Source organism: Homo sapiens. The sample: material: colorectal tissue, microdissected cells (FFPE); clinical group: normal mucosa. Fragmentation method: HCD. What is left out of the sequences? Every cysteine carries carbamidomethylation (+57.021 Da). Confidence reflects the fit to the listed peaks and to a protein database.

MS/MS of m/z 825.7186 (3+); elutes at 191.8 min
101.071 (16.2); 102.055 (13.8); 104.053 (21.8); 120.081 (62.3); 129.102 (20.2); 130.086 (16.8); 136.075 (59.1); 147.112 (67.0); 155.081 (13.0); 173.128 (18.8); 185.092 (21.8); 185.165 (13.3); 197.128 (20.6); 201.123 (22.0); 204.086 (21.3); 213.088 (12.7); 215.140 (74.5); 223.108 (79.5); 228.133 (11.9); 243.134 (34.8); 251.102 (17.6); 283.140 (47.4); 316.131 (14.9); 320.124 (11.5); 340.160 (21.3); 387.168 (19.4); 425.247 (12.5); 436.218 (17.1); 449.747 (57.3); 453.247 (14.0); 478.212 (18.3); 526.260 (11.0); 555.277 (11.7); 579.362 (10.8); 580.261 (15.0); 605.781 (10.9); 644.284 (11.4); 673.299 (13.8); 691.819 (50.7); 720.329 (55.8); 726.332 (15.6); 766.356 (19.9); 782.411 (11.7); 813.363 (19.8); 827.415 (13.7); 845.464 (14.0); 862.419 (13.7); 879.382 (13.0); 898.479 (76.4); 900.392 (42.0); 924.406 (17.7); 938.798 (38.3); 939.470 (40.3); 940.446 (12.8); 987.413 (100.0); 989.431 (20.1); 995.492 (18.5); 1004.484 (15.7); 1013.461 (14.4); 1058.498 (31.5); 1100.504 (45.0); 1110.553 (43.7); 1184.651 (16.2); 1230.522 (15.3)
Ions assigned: immonium Q 101.071, immonium E 102.055, immonium F 120.081, y1-H2O 129.102, y1-NH3 130.086, immonium Y 136.075, y1 147.112, a2 223.108, b2 251.102, int. PGQ 283.140, b3-H2O 320.124, int. GPGQ 340.160, y4 478.212, y11-H2O^2+ 605.781, y13^2+ 691.819, y14^2+ 720.329, y6 726.332, y7 813.363, y8 900.392, y9 987.413, y10 1100.504
Best candidate: SYSLDDLEIGPGQLSSSTFDSEK, probability 90%
Formula: C106H163N25O43
Intensity explained: 46%
Backbone bonds with an ion: 10 of 22
Protein's organism: Homo sapiens
Precursor neutral mass: 2474.134 Da